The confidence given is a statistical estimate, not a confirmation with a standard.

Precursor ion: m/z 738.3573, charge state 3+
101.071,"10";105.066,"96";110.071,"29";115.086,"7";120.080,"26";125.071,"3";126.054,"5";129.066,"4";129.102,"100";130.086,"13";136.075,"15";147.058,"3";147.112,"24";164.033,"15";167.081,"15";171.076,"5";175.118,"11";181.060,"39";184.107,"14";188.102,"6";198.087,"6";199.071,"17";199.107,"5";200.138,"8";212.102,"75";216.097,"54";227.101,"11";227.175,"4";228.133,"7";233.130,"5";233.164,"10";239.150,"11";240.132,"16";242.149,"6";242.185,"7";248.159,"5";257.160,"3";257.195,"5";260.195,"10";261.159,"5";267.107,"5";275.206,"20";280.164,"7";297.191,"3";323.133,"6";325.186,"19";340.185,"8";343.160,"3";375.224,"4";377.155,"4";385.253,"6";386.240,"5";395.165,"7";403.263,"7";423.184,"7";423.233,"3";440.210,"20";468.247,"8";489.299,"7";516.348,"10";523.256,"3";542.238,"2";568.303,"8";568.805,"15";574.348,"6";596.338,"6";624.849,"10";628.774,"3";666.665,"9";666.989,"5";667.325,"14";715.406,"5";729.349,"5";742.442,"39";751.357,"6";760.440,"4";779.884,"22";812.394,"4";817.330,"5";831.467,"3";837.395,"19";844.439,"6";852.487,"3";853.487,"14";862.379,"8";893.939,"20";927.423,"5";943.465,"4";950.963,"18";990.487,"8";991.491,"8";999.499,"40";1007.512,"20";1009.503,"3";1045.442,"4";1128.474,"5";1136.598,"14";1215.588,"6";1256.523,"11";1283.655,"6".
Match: SQPNLDTCAFHEQPELQKK
Confidence: 99%
Chemical formula: C95H149N27O32S | Theoretical neutral mass: 2212.0583 Da | Error: -3.7 ppm | Share of listed intensity explained: 50% | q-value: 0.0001 | Observed mass: 2212.050 Da | Order not fixed by the main ion series: S1-Q2, T7-A9, H11-Q13, P14-E15
Fragment ions: 147.112 y_1 +K, 275.206 y_2 +K, 403.263 y_3 +Q, 516.348 y_4 +L, 742.442 y_6 +PE, 1136.598 y_9 +HEQ, 568.805 y_9^2+, 1283.655 y_10 +F, 779.884 y_13^2+ +TCA, 837.395 y_14^2+ +D, 893.939 y_15^2+ +L, 950.963 y_16^2+ +N, 999.499 y_17^2+ +P, 666.665 y_17^3+, 216.097 b_2 +SQ, 129.102 y_1-H2O, 130.086 y_1-NH3, 257.195 y_2-H2O, 385.253 y_3-H2O, 386.240 y_3-NH3, 852.487 y_7-H2O, 990.487 y_17-H2O^2+, 198.087 b_2-H2O, 199.071 b_2-NH3, 523.256 b_5-NH3, 188.102 a_2, 325.186 int PNL, 340.185 int PEL, 343.160 int NLD, 377.155 int HEQ-H2O, 395.165 int HEQ, 440.210 int PNLD, 468.247 int QPEL, 596.338 int PELQK, 101.071 immonium Q, 110.071 immonium H, 120.080 immonium F

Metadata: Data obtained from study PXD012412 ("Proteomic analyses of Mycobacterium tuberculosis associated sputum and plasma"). The study covers Mycobacterium tuberculosis and Homo sapiens. Digestion: trypsin. Instrument used: Q Exactive. Fragmentation used: HCD.